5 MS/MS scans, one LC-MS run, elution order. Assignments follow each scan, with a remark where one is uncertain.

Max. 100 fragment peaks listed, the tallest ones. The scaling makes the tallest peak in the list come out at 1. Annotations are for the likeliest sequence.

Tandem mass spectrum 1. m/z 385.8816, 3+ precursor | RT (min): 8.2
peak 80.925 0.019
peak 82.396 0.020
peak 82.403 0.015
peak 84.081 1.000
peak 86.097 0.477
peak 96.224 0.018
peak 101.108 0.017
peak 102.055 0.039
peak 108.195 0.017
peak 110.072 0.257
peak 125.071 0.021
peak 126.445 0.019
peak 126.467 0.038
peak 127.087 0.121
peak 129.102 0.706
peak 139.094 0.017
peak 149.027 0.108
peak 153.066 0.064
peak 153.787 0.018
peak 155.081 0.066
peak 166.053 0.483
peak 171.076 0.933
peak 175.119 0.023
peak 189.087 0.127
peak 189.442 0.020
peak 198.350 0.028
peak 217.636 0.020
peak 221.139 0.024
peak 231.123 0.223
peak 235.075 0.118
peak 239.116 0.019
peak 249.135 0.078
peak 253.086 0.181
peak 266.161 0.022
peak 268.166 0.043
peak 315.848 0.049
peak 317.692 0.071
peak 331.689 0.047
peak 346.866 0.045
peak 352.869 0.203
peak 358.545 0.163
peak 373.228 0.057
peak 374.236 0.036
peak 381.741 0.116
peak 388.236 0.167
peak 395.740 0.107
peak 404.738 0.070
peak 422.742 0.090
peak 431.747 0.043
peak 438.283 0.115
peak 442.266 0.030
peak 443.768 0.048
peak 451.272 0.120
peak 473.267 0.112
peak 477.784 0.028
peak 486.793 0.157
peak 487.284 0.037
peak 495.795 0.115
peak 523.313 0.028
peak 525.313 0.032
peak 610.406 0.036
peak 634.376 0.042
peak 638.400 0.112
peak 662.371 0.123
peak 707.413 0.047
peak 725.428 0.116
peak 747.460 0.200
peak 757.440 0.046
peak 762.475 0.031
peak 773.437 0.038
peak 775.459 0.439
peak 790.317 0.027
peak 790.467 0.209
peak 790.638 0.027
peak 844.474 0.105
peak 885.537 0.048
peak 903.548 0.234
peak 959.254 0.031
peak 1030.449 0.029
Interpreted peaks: y1 = 166.053 | y2 = 253.086 | b2 = 266.161 | b4 = 523.313 | b7 = 790.467 | b7^2 = 395.740 | b8 = 903.548 | b9^2 = 495.795 | y1-CH4SO = 102.055 | y2-CH4SO = 189.087 | y2-H2O = 235.075 | y7-CH4SO = 725.428 | b2-NH3 = 249.135 | b2-NH3^2 = 125.071 | b7-NH3 = 773.437 | b8-H2O = 885.537 | b8-NH3^2 = 443.768 | b9-H2O^2 = 486.793 | b9-NH3^2 = 487.284 | a1 = 101.108 | a7 = 762.475 | int(PGL) = 268.166 | Imm-K-NH3 = 84.081 | Imm-L/I = 86.097 | Imm-H = 110.072
Putative peptide: KHTRPGLLSM(ox)
Estimated probability: 0.99
Not ruled out: -
Modifications: oxidation on M10
Cleavages seen: 5 of 9
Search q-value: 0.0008
Source protein: Peptidyl-prolyl cis-trans isomerase (SMACR_01404, A0A8S8ZUD7)
Protein's organism: Sordaria macrospora
Cleavage: one end was not made by the enzyme
Order not shown by the fragments: K1-H2, T3-R4, P5-L7

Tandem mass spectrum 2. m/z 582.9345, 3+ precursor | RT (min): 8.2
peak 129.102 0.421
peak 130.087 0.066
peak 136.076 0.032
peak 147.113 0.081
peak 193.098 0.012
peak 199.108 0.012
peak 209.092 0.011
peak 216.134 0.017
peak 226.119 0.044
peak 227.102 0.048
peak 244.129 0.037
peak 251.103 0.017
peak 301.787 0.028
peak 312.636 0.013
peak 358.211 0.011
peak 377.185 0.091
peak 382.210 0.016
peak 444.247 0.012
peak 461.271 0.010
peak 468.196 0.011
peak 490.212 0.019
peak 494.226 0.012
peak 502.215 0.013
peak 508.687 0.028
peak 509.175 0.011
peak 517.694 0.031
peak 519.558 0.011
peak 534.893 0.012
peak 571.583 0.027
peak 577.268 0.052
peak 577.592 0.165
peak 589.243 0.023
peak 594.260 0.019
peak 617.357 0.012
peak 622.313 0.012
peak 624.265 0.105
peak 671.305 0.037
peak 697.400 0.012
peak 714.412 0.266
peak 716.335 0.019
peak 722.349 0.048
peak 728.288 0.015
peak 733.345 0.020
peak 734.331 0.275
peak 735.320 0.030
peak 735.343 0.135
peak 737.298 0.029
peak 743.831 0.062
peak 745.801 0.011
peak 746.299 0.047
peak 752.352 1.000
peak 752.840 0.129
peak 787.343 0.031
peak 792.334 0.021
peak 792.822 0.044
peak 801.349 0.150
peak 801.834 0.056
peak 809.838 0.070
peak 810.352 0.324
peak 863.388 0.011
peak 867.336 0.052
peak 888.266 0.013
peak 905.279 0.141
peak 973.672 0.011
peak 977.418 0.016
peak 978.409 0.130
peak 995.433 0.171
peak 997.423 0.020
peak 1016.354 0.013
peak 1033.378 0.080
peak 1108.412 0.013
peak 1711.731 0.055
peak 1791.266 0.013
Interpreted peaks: y1 = 147.113 | y4 = 461.271 | y6 = 617.357 | y7 = 714.412 | y14^2 = 809.838 | b2 = 244.129 | b4 = 494.226 | b5 = 622.313 | b8 = 1033.378 | y1-H2O = 129.102 | y1-NH3 = 130.087 | y4-NH3 = 444.247 | y7-NH3 = 697.400 | y13-NH3^2 = 743.831 | y14-NH3^2 = 801.349 | b2-H2O = 226.119 | b2-NH3 = 227.102 | b8-NH3 = 1016.354 | b8-NH3^2 = 508.687 | b14-NH3^2 = 792.334 | a2 = 216.134 | precursor-NH3^3 = 577.268 | int(PGVQ) = 382.210 | Imm-Y = 136.076
Putative peptide: KDYSKEEDPGVQSVK and a calcium ion in place of two protons (+37.947 Da), position not fixed by the fragments
Estimated probability: 0.90
Not ruled out: -
Source protein: Transaldolase (SMACR_05032, A0A8S9A325)
Protein's organism: Sordaria macrospora

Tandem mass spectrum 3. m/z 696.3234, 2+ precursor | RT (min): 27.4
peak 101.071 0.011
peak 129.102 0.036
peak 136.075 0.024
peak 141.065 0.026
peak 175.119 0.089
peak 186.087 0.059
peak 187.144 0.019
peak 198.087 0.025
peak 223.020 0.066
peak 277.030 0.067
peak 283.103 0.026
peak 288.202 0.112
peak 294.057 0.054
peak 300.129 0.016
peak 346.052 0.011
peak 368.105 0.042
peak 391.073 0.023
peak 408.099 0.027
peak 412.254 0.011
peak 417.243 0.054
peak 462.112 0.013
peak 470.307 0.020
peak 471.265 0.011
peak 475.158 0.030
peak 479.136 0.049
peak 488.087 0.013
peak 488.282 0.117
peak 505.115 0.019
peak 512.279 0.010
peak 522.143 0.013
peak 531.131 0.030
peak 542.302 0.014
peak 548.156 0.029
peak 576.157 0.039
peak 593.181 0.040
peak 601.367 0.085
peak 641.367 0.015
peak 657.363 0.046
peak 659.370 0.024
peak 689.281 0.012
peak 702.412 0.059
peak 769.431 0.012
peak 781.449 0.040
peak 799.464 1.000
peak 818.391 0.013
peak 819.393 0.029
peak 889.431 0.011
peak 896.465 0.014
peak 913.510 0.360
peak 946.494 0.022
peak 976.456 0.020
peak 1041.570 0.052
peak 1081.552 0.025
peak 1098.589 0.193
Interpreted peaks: y1 = 175.119 | y2 = 288.202 | y3 = 417.243 | y4 = 488.282 | y5 = 601.367 | y6 = 702.412 | y7 = 799.464 | y8 = 913.510 | y9 = 1041.570 | y10 = 1098.589 | b2 = 294.057 | b4 = 479.136 | b5 = 593.181 | y7-H2O = 781.449 | y9-H2O^2 = 512.279 | y10-NH3 = 1081.552 | b4-NH3 = 462.112 | b5-NH3 = 576.157 | int(GQ) = 186.087 | int(GQN) = 300.129 | int(C(cys)GQ) = 408.099 | int(C(cys)GQN) = 522.143 | Imm-Q = 101.071
Putative peptide: AC(cys)GQNPTLAEIR
Estimated probability: 0.90
Not ruled out: -
Modifications: cysteinylation on C2
Cleavages seen: 10 of 11
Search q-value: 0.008
Source protein: Calmodulin (SMACR_04743, A0A8S9A6H6)
Protein's organism: Sordaria macrospora
Order not shown by the fragments: A1-C2

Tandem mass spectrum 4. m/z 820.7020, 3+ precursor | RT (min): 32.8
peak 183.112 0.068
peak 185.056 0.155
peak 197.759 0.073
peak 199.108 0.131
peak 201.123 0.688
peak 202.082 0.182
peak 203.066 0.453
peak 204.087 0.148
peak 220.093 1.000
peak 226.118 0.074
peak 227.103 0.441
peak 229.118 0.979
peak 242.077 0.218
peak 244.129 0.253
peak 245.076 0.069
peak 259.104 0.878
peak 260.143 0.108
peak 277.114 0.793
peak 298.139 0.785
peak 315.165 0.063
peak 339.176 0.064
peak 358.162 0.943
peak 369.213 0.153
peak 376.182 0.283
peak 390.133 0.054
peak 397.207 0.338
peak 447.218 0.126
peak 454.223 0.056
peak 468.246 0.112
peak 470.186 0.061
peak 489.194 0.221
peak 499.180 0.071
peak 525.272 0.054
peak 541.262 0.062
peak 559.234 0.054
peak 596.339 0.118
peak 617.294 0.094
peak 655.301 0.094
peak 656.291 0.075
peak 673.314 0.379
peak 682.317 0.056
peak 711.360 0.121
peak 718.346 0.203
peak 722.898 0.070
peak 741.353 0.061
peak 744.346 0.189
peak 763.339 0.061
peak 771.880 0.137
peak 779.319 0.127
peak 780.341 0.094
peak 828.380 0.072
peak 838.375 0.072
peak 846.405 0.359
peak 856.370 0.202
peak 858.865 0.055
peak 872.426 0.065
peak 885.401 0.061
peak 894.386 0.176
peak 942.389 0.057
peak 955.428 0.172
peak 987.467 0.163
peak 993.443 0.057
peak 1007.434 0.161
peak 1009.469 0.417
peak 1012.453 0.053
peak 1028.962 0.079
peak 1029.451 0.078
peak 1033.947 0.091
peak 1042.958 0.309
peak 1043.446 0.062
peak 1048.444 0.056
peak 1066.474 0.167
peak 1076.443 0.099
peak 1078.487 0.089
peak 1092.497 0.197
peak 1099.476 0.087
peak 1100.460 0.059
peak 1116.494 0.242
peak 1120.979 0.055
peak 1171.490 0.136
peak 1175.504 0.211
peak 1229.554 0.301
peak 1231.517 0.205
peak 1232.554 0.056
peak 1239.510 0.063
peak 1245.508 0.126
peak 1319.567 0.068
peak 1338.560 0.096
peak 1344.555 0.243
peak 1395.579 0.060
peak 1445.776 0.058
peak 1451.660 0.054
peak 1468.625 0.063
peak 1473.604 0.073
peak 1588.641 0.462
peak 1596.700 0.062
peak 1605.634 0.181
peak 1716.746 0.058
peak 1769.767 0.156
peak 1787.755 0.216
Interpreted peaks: y2 = 220.093 | y3 = 277.114 | y4 = 376.182 | y5 = 447.218 | y7 = 673.314 | y8 = 744.346 | y10 = 987.467 | y20^2 = 1116.494 | b2 = 229.118 | b3 = 358.162 | b4 = 489.194 | b5 = 617.294 | b6 = 718.346 | b7 = 846.405 | b8 = 1009.469 | b9 = 1066.474 | b10 = 1229.554 | b11 = 1344.555 | b12 = 1473.604 | b13 = 1588.641 | b14 = 1716.746 | b14^2 = 858.865 | b15 = 1787.755 | b15^2 = 894.386 | b17^2 = 1007.434 | b18^2 = 1042.958 | b19^2 = 1092.497 | y2-H2O = 202.082 | y2-NH3 = 203.066 | y3-H2O = 259.104 | y6-NH3 = 559.234 | y7-H2O = 655.301 | y7-NH3 = 656.291 | y11-NH3 = 1099.476 | y15-H2O = 1596.700 | y19-NH3^2 = 1043.446 | b7-H2O = 828.380 | b15-H2O = 1769.767 | b15-H2O^2 = 885.401 | b18-H2O^2 = 1033.947 | a2 = 201.123 | int(PE-CO) = 199.108 | int(PE) = 227.103 | int(N(deam)K) = 244.129 | int(DE) = 245.076 | int(MK) = 260.143 | int(APE) = 298.139 | int(N(deam)KA) = 315.165 | int(EEM) = 390.133 | int(PEAV) = 397.207 | int(YGYD) = 499.180 | int(PEAVGS) = 541.262
Putative peptide: VEEMKTQYGYDEN(deam)KAPEAVGSN
Estimated probability: 0.99
Not ruled out: -
Modifications: deamidation on N13
Cleavages seen: 18 of 21
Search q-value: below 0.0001
Source protein: ACB domain-containing protein (SMACR_01001, A0A8S8ZKQ8)
Protein's organism: Sordaria macrospora
Order not shown by the fragments: V1-E2, P16-E17, S21-N22

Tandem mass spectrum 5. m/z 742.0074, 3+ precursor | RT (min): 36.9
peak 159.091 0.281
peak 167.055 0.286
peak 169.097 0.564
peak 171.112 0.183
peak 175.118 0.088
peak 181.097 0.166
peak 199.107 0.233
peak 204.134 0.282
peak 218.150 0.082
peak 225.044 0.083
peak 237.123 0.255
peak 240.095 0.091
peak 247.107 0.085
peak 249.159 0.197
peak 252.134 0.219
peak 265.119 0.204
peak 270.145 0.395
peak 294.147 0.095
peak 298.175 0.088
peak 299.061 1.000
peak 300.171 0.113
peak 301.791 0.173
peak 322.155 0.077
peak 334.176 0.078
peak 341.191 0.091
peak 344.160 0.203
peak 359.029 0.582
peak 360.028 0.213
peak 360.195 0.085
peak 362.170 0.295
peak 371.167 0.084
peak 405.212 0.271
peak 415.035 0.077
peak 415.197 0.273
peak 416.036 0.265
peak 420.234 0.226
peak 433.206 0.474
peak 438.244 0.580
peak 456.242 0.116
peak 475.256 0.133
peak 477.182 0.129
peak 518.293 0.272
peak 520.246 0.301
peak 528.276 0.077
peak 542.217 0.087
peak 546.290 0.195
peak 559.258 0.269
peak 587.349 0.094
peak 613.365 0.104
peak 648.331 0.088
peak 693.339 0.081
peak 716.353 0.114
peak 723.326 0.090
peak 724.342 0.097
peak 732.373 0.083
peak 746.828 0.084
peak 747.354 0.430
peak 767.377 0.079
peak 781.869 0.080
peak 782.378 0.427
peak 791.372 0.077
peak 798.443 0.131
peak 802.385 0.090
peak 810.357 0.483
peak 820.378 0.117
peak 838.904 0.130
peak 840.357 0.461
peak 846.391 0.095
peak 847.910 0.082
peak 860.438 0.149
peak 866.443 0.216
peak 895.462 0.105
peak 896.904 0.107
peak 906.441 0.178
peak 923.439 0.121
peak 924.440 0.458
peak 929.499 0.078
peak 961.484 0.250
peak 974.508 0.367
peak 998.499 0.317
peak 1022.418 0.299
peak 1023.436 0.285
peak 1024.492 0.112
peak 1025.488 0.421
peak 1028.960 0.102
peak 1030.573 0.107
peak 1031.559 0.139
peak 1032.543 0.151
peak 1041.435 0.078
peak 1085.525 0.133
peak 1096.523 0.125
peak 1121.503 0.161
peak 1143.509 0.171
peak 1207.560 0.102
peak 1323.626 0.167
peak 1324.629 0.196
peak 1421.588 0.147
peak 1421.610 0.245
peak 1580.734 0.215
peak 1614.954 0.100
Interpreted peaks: y2 = 204.134 | y3 = 341.191 | y4 = 438.244 | y7 = 820.378 | y9 = 1022.418 | y10 = 1121.503 | y13 = 1421.610 | y14^2 = 746.828 | b2 = 169.097 | b3 = 270.145 | b4 = 433.206 | b5 = 546.290 | b6 = 732.373 | b8 = 860.438 | y4-H2O = 420.234 | y9-H3PO4 = 924.440 | y13-H3PO4 = 1323.626 | y15-H3PO4 = 1580.734 | b3-H2O = 252.134 | b4-H2O = 415.197 | b5-H2O = 528.276 | b10-H2O = 1085.525 | a4 = 405.212 | int(PTY-H2O) = 344.160 | int(PTY) = 362.170 | int(PTYI) = 475.256 | Imm-W = 159.091 | y13-H3PO4 M+1 = 1324.629
Putative peptide: APTYIWAGQDVSDKSS(ph)PHGK
Estimated probability: 0.80
Not ruled out: APTYIWAGQDVSDKS(ph)SPHGK [0.20]
Source protein: Uncharacterized protein (SMACR_06294, A0A8S9A3K9)
Protein's organism: Sordaria macrospora

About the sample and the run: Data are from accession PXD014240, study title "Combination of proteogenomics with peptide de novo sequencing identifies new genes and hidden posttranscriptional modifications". Organism: Sordaria macrospora. The sample: strain: R19027 (wild type); genotype: wild type; genome: PRJNA391581; material: mycelium; time: 7 days; medium: BMM liquid medium; method: trypsin digestion, pH 8. The proteins had been digested by trypsin.